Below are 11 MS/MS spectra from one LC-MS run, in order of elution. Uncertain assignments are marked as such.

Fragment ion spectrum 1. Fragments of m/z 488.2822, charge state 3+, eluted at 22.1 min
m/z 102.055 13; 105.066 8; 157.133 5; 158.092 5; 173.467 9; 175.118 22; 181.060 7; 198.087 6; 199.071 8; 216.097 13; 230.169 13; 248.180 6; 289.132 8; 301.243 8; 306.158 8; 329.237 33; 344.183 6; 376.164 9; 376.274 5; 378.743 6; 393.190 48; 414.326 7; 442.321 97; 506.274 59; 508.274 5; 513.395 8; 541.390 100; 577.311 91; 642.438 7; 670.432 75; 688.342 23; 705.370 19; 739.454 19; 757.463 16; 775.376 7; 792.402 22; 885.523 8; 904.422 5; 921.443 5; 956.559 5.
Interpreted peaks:
102.055 imm(E)
158.092 y1-NH3
175.118 y1
198.087 int(SQ-H2O)
216.097 int(SQ)
230.169 tag ion
289.132 y2-NH3
301.243 a1
306.158 y2
329.237 b1
344.183 y6-H2O++
376.164 y3-NH3
393.190 y3
414.326 a2
442.321 b2
506.274 y4
513.395 a3
541.390 b3
577.311 y5
642.438 a4
670.432 b4
688.342 y6-NH3
705.370 y6
739.454 b5-H2O
757.463 b5
775.376 y7-NH3
792.402 y7
885.523 b6
904.422 y8-NH3
921.443 y8
956.559 b7
Peptide: [TMT6plex]-VIVESQALSMR as its M+1 isotope (prob. 0.99)
Elemental formula: C60[13C]4H113N16[15N]O19S
Protein match: Xylulose kinase (CTHT_0022560, G0S4E8)
Order not fixed by the main ion series: none

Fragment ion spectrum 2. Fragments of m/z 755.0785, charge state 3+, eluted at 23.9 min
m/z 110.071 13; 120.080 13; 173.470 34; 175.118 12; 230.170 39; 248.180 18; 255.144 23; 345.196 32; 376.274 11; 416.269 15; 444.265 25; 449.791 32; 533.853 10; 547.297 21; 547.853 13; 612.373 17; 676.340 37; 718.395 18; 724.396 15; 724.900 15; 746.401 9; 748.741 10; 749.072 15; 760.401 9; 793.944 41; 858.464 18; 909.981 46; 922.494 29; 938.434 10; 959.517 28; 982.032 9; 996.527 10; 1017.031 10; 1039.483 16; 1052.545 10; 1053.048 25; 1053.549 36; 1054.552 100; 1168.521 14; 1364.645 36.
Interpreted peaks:
120.080 imm(F)
175.118 y1
230.170 tag ion
255.144 y2-NH3
345.196 b1
416.269 a2
444.265 b2
449.791 b4++
547.297 y5
547.853 b6++
612.373 b7++
676.340 y6
748.741 precursor-H2O+++
749.072 precursor-NH3+++
793.944 b10++
858.464 b11++
909.981 y14++
922.494 b13++
938.434 y8
959.517 y15++
1039.483 y9
1168.521 y10
1364.645 y12
Peptide: [TMT6plex]-DVPK[TMT6plex]PVETFDEAGFPR as its M+1 isotope (prob. 0.99)
Elemental formula: C98[13C]8H162N22[15N]2O30
Protein match: ATP-dependent RNA helicase DBP2 (DBP2, G0SFM2)
Order not fixed by the main ion series: P3-K4, P5-V6, F9-D10, A12-G13, F14-P15

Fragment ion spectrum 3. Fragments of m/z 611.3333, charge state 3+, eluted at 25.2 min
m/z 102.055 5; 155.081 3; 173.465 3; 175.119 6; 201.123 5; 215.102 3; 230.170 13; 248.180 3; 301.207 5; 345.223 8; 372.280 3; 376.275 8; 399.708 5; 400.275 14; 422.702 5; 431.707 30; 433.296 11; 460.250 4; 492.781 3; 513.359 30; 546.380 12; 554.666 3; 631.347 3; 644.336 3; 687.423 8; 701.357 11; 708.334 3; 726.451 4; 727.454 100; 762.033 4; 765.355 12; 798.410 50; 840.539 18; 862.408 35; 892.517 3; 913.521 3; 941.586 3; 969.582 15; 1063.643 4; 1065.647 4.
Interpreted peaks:
102.055 imm(E)
155.081 int(PG)
175.119 y1
215.102 int(VD)
230.170 tag ion
301.207 b1
345.223 y3
372.280 a2
399.708 y8-CH4SO++
400.275 b2
422.702 y8-H2O++
431.707 y8++
460.250 y4
513.359 b3
644.336 y6-CH4SO
701.357 y7-CH4SO
708.334 y6
727.454 b5
765.355 y7
798.410 y8-CH4SO
840.539 b6
862.408 y8
941.586 a7
969.582 b7
Peptide: [TMT6plex]-AVLVDLEPGTM[Oxidation]DAVR as its M+1 isotope (prob. 0.99)
Elemental formula: C76[13C]4H136N19[15N]O26S
Protein match: Tubulin beta chain (CTHT_0041050, G0SA54)
Order not fixed by the main ion series: V4-D5, T10-M11, A13-V14

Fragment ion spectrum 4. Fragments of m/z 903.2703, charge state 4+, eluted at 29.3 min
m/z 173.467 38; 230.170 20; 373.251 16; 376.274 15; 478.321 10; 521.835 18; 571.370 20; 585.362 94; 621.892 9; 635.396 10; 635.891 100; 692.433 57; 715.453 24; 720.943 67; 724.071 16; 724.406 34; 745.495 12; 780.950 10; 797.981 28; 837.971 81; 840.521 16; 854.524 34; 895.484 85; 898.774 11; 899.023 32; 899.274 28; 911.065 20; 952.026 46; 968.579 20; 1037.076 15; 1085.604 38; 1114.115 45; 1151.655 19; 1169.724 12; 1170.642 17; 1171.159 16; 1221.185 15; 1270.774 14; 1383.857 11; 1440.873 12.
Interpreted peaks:
230.170 tag ion
373.251 b3++
376.274 y1
478.321 b5++
521.835 b6++
571.370 b7++
585.362 y8++
635.891 b8++
692.433 b9++
715.453 y4
720.943 b10++
724.071 y17+++
724.406 y10++
745.495 b3
780.950 y11++
797.981 b12++
837.971 y12++
854.524 b13++
895.484 y13++
898.774 precursor-H2O++++
899.023 precursor-NH3++++
899.274 precursor-NH3++++ isotope
911.065 b14++
952.026 y14++
968.579 b15++
1037.076 y16++
1085.604 y17++
1114.115 y18++
1169.724 y8
1221.185 b19++
1270.774 b8
1383.857 b9
1440.873 b10
Peptide: [TMT6plex]-TGK[TMT6plex]PLSVELGPGLLN[Deamidated]NIYDGIQRPLEK[TMT6plex] (prob. 0.98)
Elemental formula: C155[13C]12H276N37[15N]3O47
Mass error: -6.3 ppm
Protein match: V-type proton ATPase catalytic subunit A (CTHT_0027860, G0S792)
Order not fixed by the main ion series: T1-K3, P4-L5, Y18-D19, G20-R23, P24-E26

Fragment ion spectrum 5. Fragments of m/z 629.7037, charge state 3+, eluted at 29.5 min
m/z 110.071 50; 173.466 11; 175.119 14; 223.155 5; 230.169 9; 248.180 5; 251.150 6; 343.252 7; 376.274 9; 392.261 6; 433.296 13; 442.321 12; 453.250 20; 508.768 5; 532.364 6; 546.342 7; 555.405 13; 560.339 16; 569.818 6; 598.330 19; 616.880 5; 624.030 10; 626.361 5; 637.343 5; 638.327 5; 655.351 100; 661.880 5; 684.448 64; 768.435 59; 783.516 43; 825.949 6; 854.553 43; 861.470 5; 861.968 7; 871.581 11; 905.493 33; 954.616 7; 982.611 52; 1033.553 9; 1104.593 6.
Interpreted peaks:
110.071 imm(H)
175.119 y1
223.155 int(HL-CO)
230.169 tag ion
251.150 int(HL)
343.252 b1
442.321 b2
453.250 y8++
508.768 y9-NH3++
555.405 b3
560.339 b8++
598.330 y5
616.880 b9++
624.030 precursor-NH3+++
637.343 y6-H2O
638.327 y6-NH3
655.351 y6
684.448 b4
768.435 y7
783.516 b5
854.553 b6
905.493 y8
954.616 a7
982.611 b7
1033.553 y9
1104.593 y10
Peptide: [TMT6plex]-LVLEVAQHLGE[Dehydrated]NVVR (prob. 0.85); or something unlisted (prob. 0.15)
Elemental formula: C82[13C]4H144N23[15N]O23
Mass error: -2.5 ppm
Protein match: ATP synthase subunit beta (CTHT_0006240, G0RYC9)
Order not fixed by the main ion series: E11-V14

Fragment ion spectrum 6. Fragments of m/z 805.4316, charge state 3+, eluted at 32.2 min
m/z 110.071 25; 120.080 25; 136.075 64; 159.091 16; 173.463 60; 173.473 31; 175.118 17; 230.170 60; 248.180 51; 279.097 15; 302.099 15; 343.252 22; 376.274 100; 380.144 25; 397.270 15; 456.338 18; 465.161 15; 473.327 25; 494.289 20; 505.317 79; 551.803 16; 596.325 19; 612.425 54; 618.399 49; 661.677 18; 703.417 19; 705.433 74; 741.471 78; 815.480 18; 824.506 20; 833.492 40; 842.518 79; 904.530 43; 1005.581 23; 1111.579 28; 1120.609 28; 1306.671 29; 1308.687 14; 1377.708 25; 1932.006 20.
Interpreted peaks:
136.075 imm(Y)
230.170 tag ion
279.097 int(YD)
302.099 int(DAD)
343.252 b1
376.274 y1
380.144 int(TYD)
456.338 b2
465.161 int(YDAD)
505.317 y2
612.425 b4
618.399 y3
705.433 y4
741.471 b5
815.480 y5-H2O
824.506 b6-H2O
833.492 y5
842.518 b6
904.530 y6
1005.581 b7
1120.609 b8
1306.671 b10
1377.708 b11
Peptide: [TMT6plex]-IIGVETYDADAMAQSLEK[TMT6plex] as its M+2 isotope (prob. 0.99)
Elemental formula: C100[13C]8H176N22[15N]2O35S
Protein match: Threonine dehydratase (CTHT_0048140, G0SAX5)
Order not fixed by the main ion series: G3-V4, A9-D10

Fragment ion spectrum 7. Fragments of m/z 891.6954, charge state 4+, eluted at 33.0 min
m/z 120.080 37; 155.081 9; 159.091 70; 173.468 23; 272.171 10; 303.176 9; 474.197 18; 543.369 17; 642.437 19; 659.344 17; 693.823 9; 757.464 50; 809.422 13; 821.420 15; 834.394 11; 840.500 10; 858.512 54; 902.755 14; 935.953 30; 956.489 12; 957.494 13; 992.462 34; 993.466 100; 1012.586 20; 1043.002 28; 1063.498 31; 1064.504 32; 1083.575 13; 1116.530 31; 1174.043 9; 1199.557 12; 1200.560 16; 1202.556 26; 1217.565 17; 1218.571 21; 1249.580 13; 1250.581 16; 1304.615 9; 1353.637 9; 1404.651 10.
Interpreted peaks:
120.080 imm(F)
155.081 int(PG)
159.091 imm(W)
303.176 y2
474.197 int(PGFGD)
543.369 b3
642.437 b4
659.344 y5
757.464 b5
821.420 y13++
840.500 b6-H2O
858.512 b6
935.953 y15++
993.466 y16++
1012.586 b8
1043.002 y17++
1083.575 y9
1116.530 y18++
1174.043 y19++
1202.556 y20++
1304.615 y22++
Peptide: [TMT6plex]-LTVVDTPGFGDFVN[Deamidated]NDESWRPIVDNIEQR as its M+1 isotope (prob. 0.85); or something unlisted (prob. 0.15)
Elemental formula: C155[13C]4H241N40[15N]O52
Protein match: Septin-like protein (CTHT_0032480, G0S572)
Order not fixed by the main ion series: L1-V3, N15-D16, E17-R20, P21-D24, N25-E27, Q28-R29

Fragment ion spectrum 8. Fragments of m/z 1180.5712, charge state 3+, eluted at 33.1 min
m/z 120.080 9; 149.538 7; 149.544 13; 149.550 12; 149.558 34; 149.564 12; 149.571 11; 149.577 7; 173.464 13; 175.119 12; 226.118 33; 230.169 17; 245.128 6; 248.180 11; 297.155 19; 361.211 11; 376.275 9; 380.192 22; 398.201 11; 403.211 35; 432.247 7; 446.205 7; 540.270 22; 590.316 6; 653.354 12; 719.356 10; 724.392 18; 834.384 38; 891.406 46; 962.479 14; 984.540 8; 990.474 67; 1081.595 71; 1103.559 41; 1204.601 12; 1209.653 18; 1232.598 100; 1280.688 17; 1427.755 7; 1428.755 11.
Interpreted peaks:
120.080 imm(F)
175.119 y1
226.118 int(PQ)
230.169 tag ion
245.128 int(PF)
297.155 int(PQA)
361.211 b1
398.201 int(PQAT)
403.211 y3
432.247 b2
540.270 y4
590.316 b4
653.354 y5
719.356 b5
724.392 y6
834.384 b6
891.406 b7
962.479 a8
984.540 y8
990.474 b8
1081.595 y9
1103.559 b9
1204.601 a10
1209.653 y10
1232.598 b10
1280.688 y11
1427.755 y12
1428.755 y12 isotope
Peptide: [TMT6plex]-MAGTEDGVLEPQATFSSC[Carbamidomethyl]FAQPFLALHPMR as its M+2 isotope (prob. 0.50); or [TMT6plex]-MAGTEDGVLEPQ[Deamidated]ATFSSC[Carbamidomethyl]FAQPFLALHPMR as its M+1 isotope (prob. 0.45)
Protein match: Phosphoenolpyruvate carboxykinase (ATP) (CTHT_0044390, G0S935)

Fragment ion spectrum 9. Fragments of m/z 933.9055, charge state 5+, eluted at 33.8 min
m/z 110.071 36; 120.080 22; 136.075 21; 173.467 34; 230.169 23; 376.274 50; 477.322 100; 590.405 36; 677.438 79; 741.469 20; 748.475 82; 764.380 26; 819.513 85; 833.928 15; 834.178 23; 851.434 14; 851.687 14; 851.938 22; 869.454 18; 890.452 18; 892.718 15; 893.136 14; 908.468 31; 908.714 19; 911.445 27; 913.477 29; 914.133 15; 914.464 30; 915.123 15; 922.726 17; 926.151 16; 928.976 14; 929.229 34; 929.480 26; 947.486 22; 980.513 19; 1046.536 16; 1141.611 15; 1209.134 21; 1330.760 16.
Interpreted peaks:
110.071 imm(H)
120.080 imm(F)
136.075 imm(Y)
230.169 tag ion
376.274 y1
477.322 y2
590.405 y3
677.438 y4
748.475 y5
764.380 b5
819.513 y6
890.452 b20+++
911.445 b6
914.133 b21+++
914.464 b21+++ isotope
1046.536 b25+++
1209.134 b18++
Peptide: [TMT6plex]-M[Oxidation]TGTQFYTAPNK[TMT6plex]FEALAAHDAVVQAHGALNTLAASLTK[TMT6plex] as its M+3 isotope (prob. 0.60); or [TMT6plex]-M[Oxidation]TGTQFYTAPN[Deamidated]K[TMT6plex]FEALAAHDAVVQAHGALNTLAASLTK[TMT6plex] as its M+2 isotope (prob. 0.25); or something unlisted (prob. 0.15)
Protein match: fumarate hydratase (CTHT_0012530, G0S168)

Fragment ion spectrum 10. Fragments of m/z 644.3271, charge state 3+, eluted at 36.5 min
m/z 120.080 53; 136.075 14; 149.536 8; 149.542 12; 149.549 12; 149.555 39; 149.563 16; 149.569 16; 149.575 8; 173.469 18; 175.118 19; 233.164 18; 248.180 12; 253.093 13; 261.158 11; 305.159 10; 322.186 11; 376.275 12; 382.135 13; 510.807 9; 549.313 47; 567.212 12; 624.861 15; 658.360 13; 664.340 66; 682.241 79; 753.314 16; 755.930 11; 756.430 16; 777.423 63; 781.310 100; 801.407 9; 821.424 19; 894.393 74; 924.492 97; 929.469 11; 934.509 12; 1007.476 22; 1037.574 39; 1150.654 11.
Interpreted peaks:
120.080 imm(F)
175.118 y1
233.164 int(LF-CO)
253.093 b2
261.158 int(LF)
305.159 y2-NH3
322.186 y2
382.135 b3
549.313 y4
567.212 b5
664.340 y5
682.241 b6
753.314 a7
777.423 y6
781.310 b7
894.393 b8
924.492 y7
1007.476 b9
1037.574 y8
1150.654 y9
Peptide: DHEGQDVLLFIDNIFR (prob. 0.99)
Elemental formula: C87H131N23O27
Mass error: +0.5 ppm
Protein match: ATP synthase subunit beta (CTHT_0006240, G0RYC9)
Order not fixed by the main ion series: D1-H2, G4-Q5, N13-I14

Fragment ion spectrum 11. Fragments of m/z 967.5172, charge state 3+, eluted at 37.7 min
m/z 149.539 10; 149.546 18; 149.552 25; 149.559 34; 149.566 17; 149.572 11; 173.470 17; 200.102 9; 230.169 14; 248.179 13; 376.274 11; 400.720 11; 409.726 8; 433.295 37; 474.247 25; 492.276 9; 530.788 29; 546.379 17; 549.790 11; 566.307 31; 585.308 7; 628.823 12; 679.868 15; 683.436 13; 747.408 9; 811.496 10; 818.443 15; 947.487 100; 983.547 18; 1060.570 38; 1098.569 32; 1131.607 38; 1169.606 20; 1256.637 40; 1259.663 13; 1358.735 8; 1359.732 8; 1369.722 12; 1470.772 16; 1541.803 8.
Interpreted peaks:
200.102 int(AQ)
230.169 tag ion
376.274 y1
433.295 y2
492.276 y7++
546.379 y3
549.790 y8++
585.308 y9++
628.823 y10++
683.436 y4
747.408 b5
811.496 y5
818.443 b6
947.487 b7
983.547 y7
1060.570 b8
1098.569 y8
1131.607 b9
1169.606 y9
1256.637 y10
1259.663 b10
1358.735 b11
1359.732 b11 isotope
1369.722 y11
1470.772 y12
1541.803 y13
Peptide: [TMT6plex]-DITTSAEIAQVATISAN[Deamidated]GDQHIGK[TMT6plex] as its M+1 isotope (prob. 0.90)
Elemental formula: C118[13C]8H209N31[15N]2O44
Protein match: Mitochondrial heat shock protein 60-like protein (CTHT_0006080, G0RYB3)
Order not fixed by the main ion series: D1-S5, G18-D19

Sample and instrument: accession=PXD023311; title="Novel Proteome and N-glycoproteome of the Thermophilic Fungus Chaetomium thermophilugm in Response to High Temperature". Derived from Thermochaetoides thermophila. The sample: strain: CGMCC 3.17990; material: mycelium; medium: CCM medium; time: 3 days growth; temperature: 30, 50 and 55 °C mixed in one TMT set; fraction: 13. Digestion of the proteins employed trypsin. For these measurements the instrument was Q Exactive Plus and fragmentation was done by HCD.